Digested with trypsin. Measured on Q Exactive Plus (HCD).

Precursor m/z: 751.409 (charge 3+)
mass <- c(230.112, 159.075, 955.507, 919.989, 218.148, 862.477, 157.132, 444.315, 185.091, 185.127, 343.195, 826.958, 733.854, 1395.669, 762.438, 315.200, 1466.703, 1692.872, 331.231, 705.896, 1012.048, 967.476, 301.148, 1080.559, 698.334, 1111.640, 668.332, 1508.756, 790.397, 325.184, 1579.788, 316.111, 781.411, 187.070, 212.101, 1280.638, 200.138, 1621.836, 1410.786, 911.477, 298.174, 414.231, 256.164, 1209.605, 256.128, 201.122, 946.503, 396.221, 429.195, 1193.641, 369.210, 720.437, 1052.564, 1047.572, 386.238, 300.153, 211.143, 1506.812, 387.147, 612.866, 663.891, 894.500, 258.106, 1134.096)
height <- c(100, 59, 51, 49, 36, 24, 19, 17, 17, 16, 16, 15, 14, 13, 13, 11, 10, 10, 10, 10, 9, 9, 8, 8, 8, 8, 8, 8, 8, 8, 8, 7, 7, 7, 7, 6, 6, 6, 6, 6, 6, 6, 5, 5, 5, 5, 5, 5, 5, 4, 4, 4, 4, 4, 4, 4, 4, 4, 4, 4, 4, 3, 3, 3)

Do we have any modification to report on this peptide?
Yes, this peptide has deamidation on N6.

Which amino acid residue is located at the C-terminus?
K, that is, lysine.

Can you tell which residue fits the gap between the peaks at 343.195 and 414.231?
The gap equals 71.036 and corresponds to alanine (A), which has a residue mass of 71.037.

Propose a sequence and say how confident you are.
SAALAN[+0.9840]AELGELPRDIADLIAK (0.99)

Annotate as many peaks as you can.
- y2, 218.148
- y3, 331.231
- y4, 444.315
- y10, 1111.640
- y11++, 612.866
- y13, 1410.786
- y13++, 705.896
- y14++, 762.438
- y15++, 826.958
- y16++, 862.477
- y17++, 919.989
- y18++, 955.507
- y19++, 1012.048
- y20++, 1047.572
- b2, 159.075
- b3, 230.112
- b4, 343.195
- b5, 414.231
- y2-H2O, 200.138
- y2-NH3, 201.122
- y17-NH3++, 911.477
- y18-H2O++, 946.503
- b3-H2O, 212.101
- b4-H2O, 325.184
- b5-H2O, 396.221
- a4, 315.200
- a5, 386.238
- internal-AL-CO, 157.132
- internal-AL, 185.127
- internal-AN[+0.9840], 187.070
- internal-LP, 211.143
- internal-AAL, 256.164
- internal-AN[+0.9840]A, 258.106
- internal-LAN[+0.9840], 300.153
- internal-N[+0.9840]AE, 316.111
- internal-AN[+0.9840]AE, 387.147
- internal-N[+0.9840]AEL, 429.195
- internal-PRDIAD, 668.332